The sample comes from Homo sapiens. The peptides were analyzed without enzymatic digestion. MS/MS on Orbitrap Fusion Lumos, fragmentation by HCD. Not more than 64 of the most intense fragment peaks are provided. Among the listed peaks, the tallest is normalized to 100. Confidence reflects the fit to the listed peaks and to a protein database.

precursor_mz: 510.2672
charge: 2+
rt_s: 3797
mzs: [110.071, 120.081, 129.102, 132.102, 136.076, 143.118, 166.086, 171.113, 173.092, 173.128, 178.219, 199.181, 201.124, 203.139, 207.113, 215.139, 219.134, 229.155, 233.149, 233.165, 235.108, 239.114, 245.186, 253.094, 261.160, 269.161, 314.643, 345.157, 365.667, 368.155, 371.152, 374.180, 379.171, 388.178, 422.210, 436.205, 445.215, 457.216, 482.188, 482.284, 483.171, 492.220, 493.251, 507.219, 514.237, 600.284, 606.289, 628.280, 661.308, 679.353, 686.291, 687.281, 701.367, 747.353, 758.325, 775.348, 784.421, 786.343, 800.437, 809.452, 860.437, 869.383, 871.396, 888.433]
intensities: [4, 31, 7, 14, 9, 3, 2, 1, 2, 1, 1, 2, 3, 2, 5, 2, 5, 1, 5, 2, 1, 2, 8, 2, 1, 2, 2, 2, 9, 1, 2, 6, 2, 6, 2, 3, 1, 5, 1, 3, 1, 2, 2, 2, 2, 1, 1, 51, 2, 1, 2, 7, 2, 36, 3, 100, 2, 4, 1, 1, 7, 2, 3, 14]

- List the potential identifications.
  NRADGNFLL
Estimated probability: 0.99
Alternatives: none found

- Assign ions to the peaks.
  y1+ at 132.102 | y2+ at 245.186 | b4+ at 457.216 | b5+ at 514.237 | b6+ at 628.280 | b6++ at 314.643 | b7+ at 775.348 | b7++ at 388.178 | b8+ at 888.433 | b7-NH3+ at 758.325 | b7-H2O++ at 379.171 | b8-NH3++ at 436.205 | a6+ at 600.284 | a7+ at 747.353 | a8+ at 860.437 | internal FL-CO at 233.165 | internal FL at 261.160 | immonium F at 120.081

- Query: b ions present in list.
  b4, b5, b6, b7 and b8.

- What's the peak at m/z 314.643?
  m/z: 314.643 | Ion: b6++ | Description: the first 6 residues (NRADGN), charge 2+

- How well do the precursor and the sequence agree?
  The expected m/z is 510.2671, making the error +0.2 ppm.